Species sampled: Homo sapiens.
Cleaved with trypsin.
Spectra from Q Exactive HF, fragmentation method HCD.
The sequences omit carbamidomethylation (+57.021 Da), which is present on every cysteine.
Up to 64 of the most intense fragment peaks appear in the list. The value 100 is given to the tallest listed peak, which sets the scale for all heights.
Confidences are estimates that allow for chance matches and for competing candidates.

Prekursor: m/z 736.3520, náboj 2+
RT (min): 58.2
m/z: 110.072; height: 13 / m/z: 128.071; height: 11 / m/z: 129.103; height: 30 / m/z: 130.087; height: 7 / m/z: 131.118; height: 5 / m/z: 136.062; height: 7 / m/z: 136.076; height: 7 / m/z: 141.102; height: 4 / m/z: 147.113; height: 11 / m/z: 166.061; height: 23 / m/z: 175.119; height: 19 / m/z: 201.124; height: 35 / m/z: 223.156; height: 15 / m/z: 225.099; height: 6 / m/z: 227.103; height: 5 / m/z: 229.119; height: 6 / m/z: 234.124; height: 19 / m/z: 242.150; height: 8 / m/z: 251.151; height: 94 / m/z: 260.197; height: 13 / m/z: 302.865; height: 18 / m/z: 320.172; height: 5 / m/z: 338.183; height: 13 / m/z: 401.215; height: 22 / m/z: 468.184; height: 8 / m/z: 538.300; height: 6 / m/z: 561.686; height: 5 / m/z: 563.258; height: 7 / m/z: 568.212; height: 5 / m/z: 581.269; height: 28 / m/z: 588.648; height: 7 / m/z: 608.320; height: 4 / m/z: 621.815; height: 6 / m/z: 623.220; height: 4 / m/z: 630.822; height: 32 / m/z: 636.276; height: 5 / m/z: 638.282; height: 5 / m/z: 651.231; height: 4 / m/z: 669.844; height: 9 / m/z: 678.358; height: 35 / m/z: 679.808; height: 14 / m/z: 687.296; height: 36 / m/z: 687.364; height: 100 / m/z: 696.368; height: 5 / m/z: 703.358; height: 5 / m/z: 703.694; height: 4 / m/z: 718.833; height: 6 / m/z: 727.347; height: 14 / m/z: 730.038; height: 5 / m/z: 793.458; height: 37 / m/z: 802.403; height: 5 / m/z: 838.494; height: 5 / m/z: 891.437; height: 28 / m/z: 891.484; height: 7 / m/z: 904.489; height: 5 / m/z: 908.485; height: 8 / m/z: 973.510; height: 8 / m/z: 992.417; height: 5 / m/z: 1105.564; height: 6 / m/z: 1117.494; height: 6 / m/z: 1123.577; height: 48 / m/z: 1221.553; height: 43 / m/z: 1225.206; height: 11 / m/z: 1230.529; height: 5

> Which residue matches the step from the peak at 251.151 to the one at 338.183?
Delta = 87.032; match: serine (S) (residue mass 87.032).

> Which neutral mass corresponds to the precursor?
Applying (m/z − 1.00728) × 2 yields 1470.689 Da.

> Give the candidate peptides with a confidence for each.
LHSQDPLLS[Phospho]PER (99%)

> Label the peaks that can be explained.
immonium H 110.072
y1 175.119
a2 223.156
internal-HS 225.099
internal-PE 227.103
b2 251.151
b3-H2O 320.172
b3 338.183
y3 401.215
internal-HSQD 468.184
b5-H2O 563.258
y4 568.212
b5 581.269
y11-H3PO4++ 630.822
y11++ 679.808
p-H3PO4++ 687.364
p-H2O++ 727.347
y7-H3PO4 793.458
y7 891.437
b8 904.489
y8-H3PO4 908.485
b9-H3PO4 973.510
y9-NH3 1117.494
y10-H3PO4 1123.577
y10 1221.553

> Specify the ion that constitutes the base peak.
m/z 687.364 corresponds to p-H3PO4++, i.e. the whole peptide after loss of phosphoric acid.

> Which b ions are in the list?
b2, b3, b5 and b8.